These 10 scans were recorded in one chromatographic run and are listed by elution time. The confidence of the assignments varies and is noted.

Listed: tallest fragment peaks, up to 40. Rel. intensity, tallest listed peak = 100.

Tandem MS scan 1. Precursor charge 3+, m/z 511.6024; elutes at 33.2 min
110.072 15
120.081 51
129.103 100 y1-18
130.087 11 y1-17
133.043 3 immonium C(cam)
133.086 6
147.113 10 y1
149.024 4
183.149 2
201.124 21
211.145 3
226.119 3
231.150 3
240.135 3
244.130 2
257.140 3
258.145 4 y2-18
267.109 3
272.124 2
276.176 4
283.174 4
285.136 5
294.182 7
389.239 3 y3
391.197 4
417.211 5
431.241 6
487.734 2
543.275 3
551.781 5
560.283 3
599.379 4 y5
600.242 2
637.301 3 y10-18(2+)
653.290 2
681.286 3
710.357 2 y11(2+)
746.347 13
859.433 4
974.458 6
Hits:
* LKEC(+57.02)C(+57.02)DKPLLEK, 80%
Precursor neutral mass: 1531.785 Da

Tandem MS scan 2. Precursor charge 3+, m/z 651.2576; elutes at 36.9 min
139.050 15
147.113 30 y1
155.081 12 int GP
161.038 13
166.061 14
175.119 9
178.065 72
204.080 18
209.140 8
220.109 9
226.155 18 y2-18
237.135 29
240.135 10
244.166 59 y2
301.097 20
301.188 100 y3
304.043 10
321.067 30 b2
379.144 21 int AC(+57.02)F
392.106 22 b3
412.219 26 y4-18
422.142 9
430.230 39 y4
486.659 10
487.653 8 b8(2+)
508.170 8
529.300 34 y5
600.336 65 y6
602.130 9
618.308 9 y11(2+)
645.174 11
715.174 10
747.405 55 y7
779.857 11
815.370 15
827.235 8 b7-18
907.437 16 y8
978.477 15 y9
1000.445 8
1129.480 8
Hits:
* C(+57.02)C(+57.02)AADDKEAC(+57.02)FAVEGPK, carrying an aluminium ion in place of three protons (+23.958 Da) at an undetermined site, 90%
Precursor neutral mass: 1950.751 Da

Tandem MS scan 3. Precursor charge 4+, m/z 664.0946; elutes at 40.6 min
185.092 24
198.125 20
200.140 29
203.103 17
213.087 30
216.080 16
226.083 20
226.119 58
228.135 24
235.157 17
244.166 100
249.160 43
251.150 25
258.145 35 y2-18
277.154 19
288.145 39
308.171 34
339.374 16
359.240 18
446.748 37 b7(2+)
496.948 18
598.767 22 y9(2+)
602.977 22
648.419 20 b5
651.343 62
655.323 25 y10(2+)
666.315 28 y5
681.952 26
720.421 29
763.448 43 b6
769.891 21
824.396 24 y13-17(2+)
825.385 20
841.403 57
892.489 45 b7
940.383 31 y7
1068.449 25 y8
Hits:
* LKH(+57.02)LVDEPQNLIKQNC(+57.02)DQFEK, 25%
* LK(+57.02)HLVDEPQNLIKQNC(+57.02)DQFEK, 10%
Precursor neutral mass: 2652.349 Da

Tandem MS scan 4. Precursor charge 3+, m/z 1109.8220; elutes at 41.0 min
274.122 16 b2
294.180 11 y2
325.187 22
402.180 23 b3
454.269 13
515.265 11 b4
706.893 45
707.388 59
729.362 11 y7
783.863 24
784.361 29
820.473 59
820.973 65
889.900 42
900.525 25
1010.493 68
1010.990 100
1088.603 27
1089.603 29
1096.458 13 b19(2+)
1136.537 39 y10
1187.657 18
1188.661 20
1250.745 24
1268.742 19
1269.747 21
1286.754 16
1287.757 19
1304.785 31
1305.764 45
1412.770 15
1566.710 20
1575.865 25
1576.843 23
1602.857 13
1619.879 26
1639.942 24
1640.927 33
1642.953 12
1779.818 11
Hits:
* LC(+57.02)QLC(+57.02)AGKGTDKC(+57.02)AC(+57.02)SN(+0.98)HEPYFGYSGAFK, 50%
* LC(+57.02)QLC(+57.02)AGKGTDKC(+57.02)AC(+57.02)SNHEPYFGYSGAFK isolated at M+1, 5%
Precursor neutral mass: 3326.444 Da

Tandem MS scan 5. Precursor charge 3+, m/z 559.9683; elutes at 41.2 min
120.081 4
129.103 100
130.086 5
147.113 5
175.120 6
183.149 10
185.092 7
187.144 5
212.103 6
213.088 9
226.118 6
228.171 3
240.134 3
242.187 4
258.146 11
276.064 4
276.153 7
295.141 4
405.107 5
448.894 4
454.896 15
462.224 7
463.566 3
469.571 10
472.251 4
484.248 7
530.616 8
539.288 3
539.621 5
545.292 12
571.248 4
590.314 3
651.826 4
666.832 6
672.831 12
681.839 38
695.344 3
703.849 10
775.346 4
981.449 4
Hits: no confident match
Precursor neutral mass: 1676.883 Da

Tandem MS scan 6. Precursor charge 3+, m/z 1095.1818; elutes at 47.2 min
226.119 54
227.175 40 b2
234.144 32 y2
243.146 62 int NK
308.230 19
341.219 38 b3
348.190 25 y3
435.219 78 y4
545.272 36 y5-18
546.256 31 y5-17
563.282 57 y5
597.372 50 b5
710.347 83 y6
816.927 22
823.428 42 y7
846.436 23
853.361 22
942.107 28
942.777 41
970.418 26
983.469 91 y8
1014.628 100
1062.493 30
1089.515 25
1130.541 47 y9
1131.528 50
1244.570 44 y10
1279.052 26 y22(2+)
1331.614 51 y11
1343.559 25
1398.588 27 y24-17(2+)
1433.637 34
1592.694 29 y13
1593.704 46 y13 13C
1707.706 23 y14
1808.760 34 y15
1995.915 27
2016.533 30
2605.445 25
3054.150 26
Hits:
* ILNKQQDDFGKSVTDC(+57.02)TSNFC(+57.02)LFQSNSK isolated at M+2, 75%
* ILNKQQ(+0.98)DDFGKSVTDC(+57.02)TSNFC(+57.02)LFQSNSK isolated at M+1, 25%
Precursor neutral mass: 3282.524 Da (M+2 peak)

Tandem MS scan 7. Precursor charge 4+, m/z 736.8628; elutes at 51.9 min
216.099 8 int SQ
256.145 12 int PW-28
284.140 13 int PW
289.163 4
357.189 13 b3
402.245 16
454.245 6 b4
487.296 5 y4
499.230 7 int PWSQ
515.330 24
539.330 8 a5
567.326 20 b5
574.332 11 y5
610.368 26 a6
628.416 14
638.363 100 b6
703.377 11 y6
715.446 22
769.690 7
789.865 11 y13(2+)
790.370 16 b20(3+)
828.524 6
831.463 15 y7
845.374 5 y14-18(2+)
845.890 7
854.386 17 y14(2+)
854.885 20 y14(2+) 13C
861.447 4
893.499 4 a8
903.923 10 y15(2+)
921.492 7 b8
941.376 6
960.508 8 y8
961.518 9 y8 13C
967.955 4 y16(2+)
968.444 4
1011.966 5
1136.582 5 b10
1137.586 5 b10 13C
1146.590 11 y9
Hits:
* RAEPLAPWSQVEGMEDWEKESALQR isolated at M+2, 95%
Share of listed intensity explained: 77%
Precursor neutral mass: 2943.422 Da (M+2 peak)
Order not fixed by the main ion series: R1-E3, P7-W8, G13-D16, A22-R25

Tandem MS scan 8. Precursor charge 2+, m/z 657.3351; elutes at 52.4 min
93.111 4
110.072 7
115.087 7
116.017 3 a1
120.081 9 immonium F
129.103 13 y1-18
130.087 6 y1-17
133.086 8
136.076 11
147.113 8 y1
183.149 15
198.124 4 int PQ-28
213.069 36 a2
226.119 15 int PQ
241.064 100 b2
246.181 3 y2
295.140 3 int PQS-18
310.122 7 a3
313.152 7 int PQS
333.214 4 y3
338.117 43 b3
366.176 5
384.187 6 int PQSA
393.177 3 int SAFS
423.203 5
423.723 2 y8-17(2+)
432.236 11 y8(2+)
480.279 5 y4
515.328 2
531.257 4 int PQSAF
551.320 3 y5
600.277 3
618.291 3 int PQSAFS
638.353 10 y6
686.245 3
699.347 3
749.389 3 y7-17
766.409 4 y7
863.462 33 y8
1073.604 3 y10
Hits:
* C(+39.99)PPLPQSAFSVK, 75%
Precursor neutral mass: 1312.656 Da

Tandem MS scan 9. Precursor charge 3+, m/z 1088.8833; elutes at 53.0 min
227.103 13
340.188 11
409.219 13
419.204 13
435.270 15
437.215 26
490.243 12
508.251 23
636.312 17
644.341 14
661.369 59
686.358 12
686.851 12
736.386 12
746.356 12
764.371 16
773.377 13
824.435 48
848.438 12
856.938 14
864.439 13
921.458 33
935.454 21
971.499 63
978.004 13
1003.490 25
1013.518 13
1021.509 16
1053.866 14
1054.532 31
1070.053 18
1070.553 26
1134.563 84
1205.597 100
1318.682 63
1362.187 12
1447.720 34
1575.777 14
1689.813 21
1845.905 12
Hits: no reliable match
Precursor neutral mass: 3263.628 Da

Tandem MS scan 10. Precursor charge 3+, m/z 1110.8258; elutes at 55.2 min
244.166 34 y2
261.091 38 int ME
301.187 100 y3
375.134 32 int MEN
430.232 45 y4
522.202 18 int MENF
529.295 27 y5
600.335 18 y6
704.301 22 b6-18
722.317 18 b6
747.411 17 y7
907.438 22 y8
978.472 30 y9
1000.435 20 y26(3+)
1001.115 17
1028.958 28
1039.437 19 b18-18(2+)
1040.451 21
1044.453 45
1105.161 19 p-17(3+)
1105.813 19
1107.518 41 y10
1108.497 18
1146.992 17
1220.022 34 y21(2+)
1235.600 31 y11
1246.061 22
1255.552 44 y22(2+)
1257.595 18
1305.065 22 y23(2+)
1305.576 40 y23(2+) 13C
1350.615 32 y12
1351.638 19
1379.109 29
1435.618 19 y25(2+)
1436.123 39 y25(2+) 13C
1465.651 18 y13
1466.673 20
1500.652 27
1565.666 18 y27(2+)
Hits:
* TVMENFVAFVDKC(+57.02)C(+57.02)AADDKEAC(+57.02)FAVEGPK + a sodium ion in place of a proton (+21.982 Da) (site open), 90%
Precursor neutral mass: 3329.456 Da

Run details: The sample analysed here came from Bos taurus. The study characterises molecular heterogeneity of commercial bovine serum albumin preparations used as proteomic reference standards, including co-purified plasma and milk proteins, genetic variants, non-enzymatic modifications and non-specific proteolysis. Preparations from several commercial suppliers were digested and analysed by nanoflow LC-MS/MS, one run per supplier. Sample conditions: material: commercial serum albumin preparation; commercial source: Amersham/GE Healthcare; extract: reduced, carbamidomethylated, trypsin digest. The protease here was trypsin. Fragment spectra were generated by HCD and measured on Q Exactive.